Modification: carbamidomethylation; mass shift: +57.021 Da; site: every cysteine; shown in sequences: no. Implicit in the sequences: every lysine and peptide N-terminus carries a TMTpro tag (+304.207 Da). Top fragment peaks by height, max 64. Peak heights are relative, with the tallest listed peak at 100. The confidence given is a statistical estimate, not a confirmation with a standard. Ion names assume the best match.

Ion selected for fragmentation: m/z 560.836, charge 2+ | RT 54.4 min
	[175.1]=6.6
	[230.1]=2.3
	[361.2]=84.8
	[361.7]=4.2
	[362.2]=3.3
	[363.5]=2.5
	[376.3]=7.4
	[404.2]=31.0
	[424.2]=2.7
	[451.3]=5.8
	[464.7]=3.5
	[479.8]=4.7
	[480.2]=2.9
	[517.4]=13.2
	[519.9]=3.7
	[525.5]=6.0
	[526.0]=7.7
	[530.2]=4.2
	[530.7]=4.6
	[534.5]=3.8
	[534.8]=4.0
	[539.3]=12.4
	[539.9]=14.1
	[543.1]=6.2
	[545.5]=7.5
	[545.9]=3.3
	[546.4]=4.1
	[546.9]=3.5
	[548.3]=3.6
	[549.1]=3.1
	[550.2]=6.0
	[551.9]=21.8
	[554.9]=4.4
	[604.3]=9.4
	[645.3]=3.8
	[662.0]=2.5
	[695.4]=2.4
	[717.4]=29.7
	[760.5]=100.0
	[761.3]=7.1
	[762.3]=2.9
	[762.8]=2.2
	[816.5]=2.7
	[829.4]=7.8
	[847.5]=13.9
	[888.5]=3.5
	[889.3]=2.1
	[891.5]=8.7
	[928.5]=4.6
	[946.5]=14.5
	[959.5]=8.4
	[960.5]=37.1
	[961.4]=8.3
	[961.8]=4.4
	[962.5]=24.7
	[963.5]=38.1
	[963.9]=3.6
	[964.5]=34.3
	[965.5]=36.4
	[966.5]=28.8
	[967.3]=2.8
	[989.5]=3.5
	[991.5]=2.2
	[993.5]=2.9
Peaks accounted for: 175.1 = y1; 361.2 = y3; 376.3 = a1; 404.2 = b1; 517.4 = b2; 530.2 = y5-NH3; 551.9 = p-H2O++; 604.3 = y6; 645.3 = b4; 717.4 = y7; 760.5 = b5; 761.3 = b5 iso1; 829.4 = b6-H2O; 847.5 = b6; 928.5 = b7-H2O; 946.5 = b7
Rank 1: VLGADSVR, probability 99%
Modified residues: only the fixed ones; Formula: C42[13C]7H86N12[15N]2O15; Theoretical neutral mass: 1119.6573 Da; Bond coverage: 6 of 7; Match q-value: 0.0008; Observed mass: 1119.657 Da; Order not fixed by the main ion series: G3-A4

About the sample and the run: In terms of species, the sample is from Streptomyces formicae. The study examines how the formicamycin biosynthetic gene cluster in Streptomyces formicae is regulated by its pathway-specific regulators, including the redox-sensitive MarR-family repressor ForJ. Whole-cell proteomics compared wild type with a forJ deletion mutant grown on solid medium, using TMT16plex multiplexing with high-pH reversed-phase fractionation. Sample details: material: whole-cell biomass; medium: SFM agar; time: 5 days growth. The sample was digested using trypsin. The fragmentation method was CID, and the measurements were made on Orbitrap Eclipse. Low-resolution MS/MS; allow 0.5 m/z on fragment masses.